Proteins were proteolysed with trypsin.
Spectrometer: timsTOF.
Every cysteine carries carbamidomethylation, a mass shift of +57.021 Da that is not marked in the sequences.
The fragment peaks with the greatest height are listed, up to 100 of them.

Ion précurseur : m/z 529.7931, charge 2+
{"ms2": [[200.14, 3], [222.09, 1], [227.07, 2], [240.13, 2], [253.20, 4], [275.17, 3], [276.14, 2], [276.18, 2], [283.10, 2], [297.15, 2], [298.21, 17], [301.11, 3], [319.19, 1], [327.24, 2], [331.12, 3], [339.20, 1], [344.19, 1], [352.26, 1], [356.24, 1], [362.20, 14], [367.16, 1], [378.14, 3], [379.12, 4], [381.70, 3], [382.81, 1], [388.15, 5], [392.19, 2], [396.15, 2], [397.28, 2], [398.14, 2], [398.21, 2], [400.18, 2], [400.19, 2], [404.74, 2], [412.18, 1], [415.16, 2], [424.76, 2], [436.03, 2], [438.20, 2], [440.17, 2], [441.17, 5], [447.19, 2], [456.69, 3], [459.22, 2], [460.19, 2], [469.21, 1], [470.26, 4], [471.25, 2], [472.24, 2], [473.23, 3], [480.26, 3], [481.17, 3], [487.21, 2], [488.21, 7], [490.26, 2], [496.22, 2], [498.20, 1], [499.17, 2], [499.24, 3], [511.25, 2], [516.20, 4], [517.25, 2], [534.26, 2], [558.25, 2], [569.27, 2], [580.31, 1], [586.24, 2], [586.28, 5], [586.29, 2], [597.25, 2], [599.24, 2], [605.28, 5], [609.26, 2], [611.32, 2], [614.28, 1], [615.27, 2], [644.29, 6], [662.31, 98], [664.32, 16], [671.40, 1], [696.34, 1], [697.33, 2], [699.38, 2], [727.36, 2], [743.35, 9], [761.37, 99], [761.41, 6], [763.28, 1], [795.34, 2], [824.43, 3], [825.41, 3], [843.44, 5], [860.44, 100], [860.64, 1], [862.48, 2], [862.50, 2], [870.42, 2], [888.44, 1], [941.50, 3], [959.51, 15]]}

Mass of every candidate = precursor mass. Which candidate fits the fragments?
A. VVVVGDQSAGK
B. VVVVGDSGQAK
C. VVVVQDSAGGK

Option: A; peptide: VVVVGDQSAGK. Number of matched b and y ions: 11 for A, 9 for B and 8 for C.

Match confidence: 0.99
Assignments: y3 at 275.17, b3 at 298.21, int. DQS at 331.12, y4-H2O at 344.19, y4 at 362.20, int. GDQS at 388.15, b4 at 397.28, int. VGDQ at 400.18, y10-H2O++ at 471.25, y5-H2O at 472.24, y5-NH3 at 473.23, y10++ at 480.26, y5 at 490.26, y6 at 605.28, y7-H2O at 644.29, y7 at 662.31, y8-H2O at 743.35, y8 at 761.37, y9 at 860.44, y10-H2O at 941.50, y10 at 959.51